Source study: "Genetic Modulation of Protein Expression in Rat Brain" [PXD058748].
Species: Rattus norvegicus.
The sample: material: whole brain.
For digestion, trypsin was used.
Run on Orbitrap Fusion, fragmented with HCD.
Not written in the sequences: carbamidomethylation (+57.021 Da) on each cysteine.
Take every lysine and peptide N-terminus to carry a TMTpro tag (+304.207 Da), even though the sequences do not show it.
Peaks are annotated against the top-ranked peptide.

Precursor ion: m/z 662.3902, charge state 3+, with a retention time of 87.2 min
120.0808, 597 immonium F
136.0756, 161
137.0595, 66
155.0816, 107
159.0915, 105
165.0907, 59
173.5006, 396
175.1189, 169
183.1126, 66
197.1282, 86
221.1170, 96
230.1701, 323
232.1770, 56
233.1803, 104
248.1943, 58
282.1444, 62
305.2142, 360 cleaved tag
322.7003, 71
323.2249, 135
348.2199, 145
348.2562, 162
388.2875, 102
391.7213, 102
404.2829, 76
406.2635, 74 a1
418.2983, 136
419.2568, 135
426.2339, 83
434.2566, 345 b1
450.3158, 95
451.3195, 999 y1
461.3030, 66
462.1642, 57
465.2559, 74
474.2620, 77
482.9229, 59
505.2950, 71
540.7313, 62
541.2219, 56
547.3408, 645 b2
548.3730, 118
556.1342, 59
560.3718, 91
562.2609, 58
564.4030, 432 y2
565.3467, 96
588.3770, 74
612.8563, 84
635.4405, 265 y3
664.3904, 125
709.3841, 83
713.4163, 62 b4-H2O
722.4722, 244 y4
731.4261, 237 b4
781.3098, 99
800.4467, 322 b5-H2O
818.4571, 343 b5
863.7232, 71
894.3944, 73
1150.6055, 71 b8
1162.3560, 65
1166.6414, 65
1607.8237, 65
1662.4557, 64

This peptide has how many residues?
The peptide has 13 residues.

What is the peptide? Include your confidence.
ELPSSFGQLSALK
How sure: almost certain, 99%

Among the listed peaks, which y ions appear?
y1, y2, y3 and y4.